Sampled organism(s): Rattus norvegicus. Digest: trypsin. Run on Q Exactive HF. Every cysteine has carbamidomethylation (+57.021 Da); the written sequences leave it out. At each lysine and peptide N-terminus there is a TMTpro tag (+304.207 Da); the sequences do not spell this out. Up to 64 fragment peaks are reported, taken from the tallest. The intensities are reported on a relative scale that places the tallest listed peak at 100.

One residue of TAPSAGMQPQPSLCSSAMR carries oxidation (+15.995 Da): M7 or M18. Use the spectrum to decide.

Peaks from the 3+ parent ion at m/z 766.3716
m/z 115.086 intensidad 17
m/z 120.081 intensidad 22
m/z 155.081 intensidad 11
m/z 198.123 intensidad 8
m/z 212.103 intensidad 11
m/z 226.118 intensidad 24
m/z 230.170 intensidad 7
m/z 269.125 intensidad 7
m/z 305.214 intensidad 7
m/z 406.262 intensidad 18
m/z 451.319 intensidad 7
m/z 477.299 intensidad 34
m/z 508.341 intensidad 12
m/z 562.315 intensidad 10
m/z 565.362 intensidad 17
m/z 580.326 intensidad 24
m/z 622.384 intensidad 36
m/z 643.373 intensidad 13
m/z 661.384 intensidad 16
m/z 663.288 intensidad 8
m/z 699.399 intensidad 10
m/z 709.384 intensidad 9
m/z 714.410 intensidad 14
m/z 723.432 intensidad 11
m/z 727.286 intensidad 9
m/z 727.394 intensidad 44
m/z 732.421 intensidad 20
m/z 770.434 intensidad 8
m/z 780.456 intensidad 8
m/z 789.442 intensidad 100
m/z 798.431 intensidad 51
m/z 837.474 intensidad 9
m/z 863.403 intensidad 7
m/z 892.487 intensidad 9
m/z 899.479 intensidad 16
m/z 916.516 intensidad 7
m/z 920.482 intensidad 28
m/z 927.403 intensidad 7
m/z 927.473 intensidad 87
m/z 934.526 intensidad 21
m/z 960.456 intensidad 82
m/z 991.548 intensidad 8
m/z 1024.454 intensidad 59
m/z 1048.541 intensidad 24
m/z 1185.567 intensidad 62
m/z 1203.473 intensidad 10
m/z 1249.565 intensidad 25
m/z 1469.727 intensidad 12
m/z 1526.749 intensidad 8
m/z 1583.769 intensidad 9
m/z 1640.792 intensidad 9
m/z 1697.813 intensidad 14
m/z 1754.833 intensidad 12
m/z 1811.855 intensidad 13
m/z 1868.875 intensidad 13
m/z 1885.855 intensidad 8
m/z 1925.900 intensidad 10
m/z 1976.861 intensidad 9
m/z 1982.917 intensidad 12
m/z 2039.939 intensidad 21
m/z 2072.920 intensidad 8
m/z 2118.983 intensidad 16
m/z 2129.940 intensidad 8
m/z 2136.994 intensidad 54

Checked against b_7 at 920.482, y_9 at 1024.454 and y_11 at 1249.565: M18 fits, no fit for M7. The site turns out to be M18: TAPSAGMQPQPSLCSSAM[Oxidation]R.

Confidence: confident
Labelled peaks: [(789.442, "b_6"), (960.456, "y_9-CH4SO"), (1185.567, "y_11-CH4SO"), (1024.454, "y_9"), (477.299, "b_2"), (920.482, "b_7"), (1249.565, "y_11"), (1048.541, "b_8"), (732.421, "b_5"), (406.262, "b_1"), (661.384, "b_4"), (714.410, "b_5-H2O"), (643.373, "b_4-H2O"), (892.487, "a_7"), (727.286, "y_6"), (663.288, "y_6-CH4SO"), (305.214, "tag ion"), (863.403, "y_8-CH4SO"), (927.403, "y_8")]